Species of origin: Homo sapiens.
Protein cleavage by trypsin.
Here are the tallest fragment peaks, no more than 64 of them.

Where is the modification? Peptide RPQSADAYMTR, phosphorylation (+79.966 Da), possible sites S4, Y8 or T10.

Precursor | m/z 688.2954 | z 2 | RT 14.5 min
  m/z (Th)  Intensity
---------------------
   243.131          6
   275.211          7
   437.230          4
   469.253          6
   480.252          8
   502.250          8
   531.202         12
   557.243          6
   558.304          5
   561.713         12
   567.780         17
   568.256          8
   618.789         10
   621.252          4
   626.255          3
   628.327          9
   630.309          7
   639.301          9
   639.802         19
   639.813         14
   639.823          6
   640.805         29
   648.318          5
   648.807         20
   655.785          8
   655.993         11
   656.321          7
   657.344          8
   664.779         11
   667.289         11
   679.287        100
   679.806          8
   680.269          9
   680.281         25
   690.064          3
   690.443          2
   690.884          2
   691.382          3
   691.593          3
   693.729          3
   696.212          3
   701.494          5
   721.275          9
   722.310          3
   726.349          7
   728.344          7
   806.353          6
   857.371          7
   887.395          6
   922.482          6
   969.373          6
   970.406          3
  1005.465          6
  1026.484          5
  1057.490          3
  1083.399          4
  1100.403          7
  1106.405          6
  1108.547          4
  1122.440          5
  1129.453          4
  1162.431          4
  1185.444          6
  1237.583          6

The site is Y8, that is, RPQSADAY(ph)MTR. b8 at 969.373 and b9 at 1100.403 can be explained by Y8 but not by T10. Agreement with b4 at 469.253, y5 at 721.275 and b7 at 726.349 is found for Y8 but not for S4.

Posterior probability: 0.98
What each peak is:
y5: 721.275
y9: 1122.440
y9^2+: 561.713
b4: 469.253
b7: 726.349
b8: 969.373
b9: 1100.403
b9-17: 1083.399
precursor-98^2+: 639.301
precursor-18^2+: 679.287